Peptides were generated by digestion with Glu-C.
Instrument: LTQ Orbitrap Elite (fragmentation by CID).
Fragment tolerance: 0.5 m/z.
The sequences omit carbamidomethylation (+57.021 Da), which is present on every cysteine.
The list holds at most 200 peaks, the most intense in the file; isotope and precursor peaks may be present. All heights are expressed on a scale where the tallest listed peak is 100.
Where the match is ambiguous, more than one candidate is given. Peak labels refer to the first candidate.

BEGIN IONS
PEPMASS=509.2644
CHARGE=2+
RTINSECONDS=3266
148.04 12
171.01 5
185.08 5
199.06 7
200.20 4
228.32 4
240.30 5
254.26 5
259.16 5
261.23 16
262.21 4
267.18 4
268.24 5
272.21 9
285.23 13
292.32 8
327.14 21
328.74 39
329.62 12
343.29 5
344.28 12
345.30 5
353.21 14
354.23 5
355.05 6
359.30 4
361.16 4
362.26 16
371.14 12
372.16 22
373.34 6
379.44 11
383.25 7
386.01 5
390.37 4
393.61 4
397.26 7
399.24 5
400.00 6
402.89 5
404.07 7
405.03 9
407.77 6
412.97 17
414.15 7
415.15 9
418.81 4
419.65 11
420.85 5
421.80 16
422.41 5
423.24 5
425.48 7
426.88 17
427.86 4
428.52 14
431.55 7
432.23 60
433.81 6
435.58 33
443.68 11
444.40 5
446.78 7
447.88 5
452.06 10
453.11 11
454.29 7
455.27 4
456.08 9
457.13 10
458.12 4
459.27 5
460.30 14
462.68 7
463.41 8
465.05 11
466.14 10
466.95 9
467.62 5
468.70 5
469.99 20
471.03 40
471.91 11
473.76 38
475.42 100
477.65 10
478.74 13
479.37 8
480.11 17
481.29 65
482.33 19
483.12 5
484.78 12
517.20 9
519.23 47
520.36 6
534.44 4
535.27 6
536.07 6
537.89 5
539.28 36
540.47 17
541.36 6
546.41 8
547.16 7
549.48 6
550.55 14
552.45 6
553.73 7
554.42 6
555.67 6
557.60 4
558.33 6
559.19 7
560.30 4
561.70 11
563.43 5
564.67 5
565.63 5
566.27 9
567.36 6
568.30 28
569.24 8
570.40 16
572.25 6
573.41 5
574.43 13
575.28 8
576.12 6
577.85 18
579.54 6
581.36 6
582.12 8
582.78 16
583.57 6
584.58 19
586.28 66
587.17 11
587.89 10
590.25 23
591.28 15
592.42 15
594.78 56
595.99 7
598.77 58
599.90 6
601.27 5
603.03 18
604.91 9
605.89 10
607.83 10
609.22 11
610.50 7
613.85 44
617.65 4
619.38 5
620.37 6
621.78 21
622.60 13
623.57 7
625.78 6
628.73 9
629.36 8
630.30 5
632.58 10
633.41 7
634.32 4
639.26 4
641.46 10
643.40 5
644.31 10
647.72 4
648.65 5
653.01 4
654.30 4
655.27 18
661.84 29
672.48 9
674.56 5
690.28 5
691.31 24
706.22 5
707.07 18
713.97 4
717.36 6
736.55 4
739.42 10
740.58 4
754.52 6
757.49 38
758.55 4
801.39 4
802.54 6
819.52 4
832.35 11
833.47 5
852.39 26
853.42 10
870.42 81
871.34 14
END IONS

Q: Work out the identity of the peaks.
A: b9 (870.42); b6 (586.28); b5-H2O (481.29); y4 (432.23); y5 (519.23); b8 (757.49); b6-H2O (568.30); y7 (691.31); y6 (590.25); b3 (327.14); b5-H2O iso1 (482.33); y2 (261.23); b9 iso1 (871.34); y1 (148.04); b6 iso1 (587.17); y4-NH3 (415.15); b2 (199.06); y6-H2O (572.25); y5 iso1 (520.36); b7 (643.40); b8 iso1 (758.55); y8-H2O (801.39)

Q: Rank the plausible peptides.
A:
- VVQTASGNIE [99%]

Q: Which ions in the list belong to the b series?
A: b2, b3, b6, b7, b8 and b9.

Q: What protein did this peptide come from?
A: Probable proteasome subunit alpha type-4 (pre6, Q10329), residues 198 to 207.

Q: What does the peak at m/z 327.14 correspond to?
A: m/z 327.14 = b3; the first 3 residues (VVQ), charge 1+.

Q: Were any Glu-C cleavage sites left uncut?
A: None were missed.